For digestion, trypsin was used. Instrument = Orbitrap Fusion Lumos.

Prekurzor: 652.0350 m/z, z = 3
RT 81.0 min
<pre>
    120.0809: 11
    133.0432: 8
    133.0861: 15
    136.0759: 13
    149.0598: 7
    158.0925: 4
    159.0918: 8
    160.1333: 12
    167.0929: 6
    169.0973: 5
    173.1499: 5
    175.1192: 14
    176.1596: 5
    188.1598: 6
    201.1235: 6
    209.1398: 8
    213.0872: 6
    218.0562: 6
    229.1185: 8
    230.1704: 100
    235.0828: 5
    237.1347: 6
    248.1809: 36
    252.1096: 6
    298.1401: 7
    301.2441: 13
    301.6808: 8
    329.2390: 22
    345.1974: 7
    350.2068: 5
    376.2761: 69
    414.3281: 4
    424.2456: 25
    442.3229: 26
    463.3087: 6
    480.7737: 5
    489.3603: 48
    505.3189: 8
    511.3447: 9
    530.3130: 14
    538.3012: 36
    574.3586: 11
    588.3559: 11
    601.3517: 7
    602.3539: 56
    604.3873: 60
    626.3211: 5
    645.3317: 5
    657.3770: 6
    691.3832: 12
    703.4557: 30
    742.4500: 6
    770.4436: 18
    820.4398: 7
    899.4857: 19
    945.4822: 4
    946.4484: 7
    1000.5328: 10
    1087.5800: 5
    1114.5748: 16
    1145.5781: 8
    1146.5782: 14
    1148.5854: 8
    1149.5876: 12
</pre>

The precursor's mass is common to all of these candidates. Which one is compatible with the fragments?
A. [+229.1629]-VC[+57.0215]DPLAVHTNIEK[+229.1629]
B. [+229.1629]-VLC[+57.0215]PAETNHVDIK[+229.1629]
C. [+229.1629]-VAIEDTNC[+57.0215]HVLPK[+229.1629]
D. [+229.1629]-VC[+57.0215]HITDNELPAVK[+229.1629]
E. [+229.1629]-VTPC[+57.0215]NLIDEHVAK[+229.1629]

The answer is B.

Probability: 0.99
Assignments: 230.17 is intact tag | 376.28 is y1 | 604.39 is y3 | 602.35 is b3 | 489.36 is y2 | 703.46 is y4 | 442.32 is b2 | 329.24 is b1 | 899.49 is b6 | 770.44 is b5 | 1114.57 is b8 | 301.24 is a1 | 574.36 is a3 | 1000.53 is b7 | 133.04 is Imm-C(cam) | 209.14 is internal HV-CO | 229.12 is internal DI | 298.14 is internal PAE | 252.11 is internal NH | 742.45 is a5 | 201.12 is internal DI-CO | 237.13 is internal HV | 169.10 is internal PA | 626.32 is b9²⁺ | 414.33 is a2